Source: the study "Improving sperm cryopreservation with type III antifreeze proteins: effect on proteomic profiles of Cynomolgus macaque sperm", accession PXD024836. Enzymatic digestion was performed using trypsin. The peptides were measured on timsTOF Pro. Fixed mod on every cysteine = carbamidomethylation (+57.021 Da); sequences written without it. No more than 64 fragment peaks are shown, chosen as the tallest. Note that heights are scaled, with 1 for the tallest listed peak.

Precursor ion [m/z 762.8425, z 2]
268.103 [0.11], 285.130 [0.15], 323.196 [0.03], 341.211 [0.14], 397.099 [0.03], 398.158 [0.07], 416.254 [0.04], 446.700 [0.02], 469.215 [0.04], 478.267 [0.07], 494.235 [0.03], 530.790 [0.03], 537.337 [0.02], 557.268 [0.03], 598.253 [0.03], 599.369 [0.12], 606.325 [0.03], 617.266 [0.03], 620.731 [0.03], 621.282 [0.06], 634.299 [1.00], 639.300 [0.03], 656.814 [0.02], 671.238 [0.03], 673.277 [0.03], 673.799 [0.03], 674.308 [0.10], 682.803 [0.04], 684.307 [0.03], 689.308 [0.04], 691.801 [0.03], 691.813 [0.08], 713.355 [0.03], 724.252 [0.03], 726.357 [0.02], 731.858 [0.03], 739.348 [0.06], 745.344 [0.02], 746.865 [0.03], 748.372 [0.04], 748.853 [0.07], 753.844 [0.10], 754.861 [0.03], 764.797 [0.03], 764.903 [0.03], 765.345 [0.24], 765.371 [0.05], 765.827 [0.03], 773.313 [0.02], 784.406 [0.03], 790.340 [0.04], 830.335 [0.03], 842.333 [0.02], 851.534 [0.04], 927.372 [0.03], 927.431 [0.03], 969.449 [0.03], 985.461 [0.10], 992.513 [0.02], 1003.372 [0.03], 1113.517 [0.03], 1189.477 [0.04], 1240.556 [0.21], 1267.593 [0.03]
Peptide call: FHPSEGVSDTSFSK
Confidence: fair, 75%
Other candidates: none close
Observed mass: 1523.670 Da
Marked peaks: 285.130 (b2+) | 469.215 (b4+) | 598.253 (b5+) | 684.307 (y6+) | 689.308 (y13++) | 753.844 (precursor-H2O++) | 927.431 (y9+) | 1240.556 (y12+)